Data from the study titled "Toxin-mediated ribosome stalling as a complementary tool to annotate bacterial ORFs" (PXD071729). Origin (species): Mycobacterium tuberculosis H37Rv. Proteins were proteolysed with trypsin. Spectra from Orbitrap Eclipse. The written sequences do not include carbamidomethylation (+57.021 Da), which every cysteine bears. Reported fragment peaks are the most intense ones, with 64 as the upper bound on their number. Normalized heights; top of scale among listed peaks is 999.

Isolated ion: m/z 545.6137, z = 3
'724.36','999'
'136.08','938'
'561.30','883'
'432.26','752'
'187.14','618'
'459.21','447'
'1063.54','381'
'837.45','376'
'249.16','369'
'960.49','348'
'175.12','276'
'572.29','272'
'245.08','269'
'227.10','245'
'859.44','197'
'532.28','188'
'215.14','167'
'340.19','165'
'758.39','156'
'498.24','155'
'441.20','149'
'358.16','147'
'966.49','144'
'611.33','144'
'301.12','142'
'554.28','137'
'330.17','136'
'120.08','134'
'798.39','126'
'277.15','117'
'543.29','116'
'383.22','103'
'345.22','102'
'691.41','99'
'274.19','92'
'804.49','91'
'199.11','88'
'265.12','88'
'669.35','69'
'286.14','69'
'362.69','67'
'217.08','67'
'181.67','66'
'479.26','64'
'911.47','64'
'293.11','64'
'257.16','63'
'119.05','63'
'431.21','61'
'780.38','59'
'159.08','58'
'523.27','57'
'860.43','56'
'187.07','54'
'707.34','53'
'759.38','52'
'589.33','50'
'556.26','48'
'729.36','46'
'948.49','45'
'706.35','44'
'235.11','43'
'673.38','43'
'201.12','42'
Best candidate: TIDEIPELYESAVR, probability 99%
Mods: none
Molecular formula: C72H115N17O26
Calculated mass: 1633.8199 Da
Precursor mass error: -0.4 ppm
Bond coverage: 12 of 13
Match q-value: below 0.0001
Protein match: Biotin-dependent acyl-coenzyme A carboxylase alpha3 subunit (accA3, P96890)
Position in protein: 183-196
Organism: Mycobacterium tuberculosis
Fragment ions: Y immonium at 136.08 | int SA at 159.08 | y1+ at 175.12 | a2+ at 187.14 | int PE-CO at 199.11 | b2+ at 215.14 | int ES at 217.08 | int PE at 227.10 | int DE at 245.08 | int LY-CO at 249.16 | y2-NH3+ at 257.16 | int YE-CO at 265.12 | y2+ at 274.19 | int LY at 277.15 | int YE at 293.11 | b3+ at 330.17 | int EIP at 340.19 | y3+ at 345.22 | int IDE at 358.16 | y6++ at 362.69 | a4+ at 431.21 | y4+ at 432.26 | b4-H2O+ at 441.20 | b4+ at 459.21 | y9-H2O++ at 523.27 | y9++ at 532.28 | y5-H2O+ at 543.29 | b5-H2O+ at 554.28 | y5+ at 561.30 | b5+ at 572.29 | b6+ at 669.35 | y6-H2O+ at 706.35 | y6-NH3+ at 707.34 | y6+ at 724.36 | y13-H2O++ at 758.39 | b7-H2O+ at 780.38 | b7+ at 798.39 | y7+ at 837.45 | b8+ at 911.47 | y8-H2O+ at 948.49 | y8+ at 966.49 | y9+ at 1063.54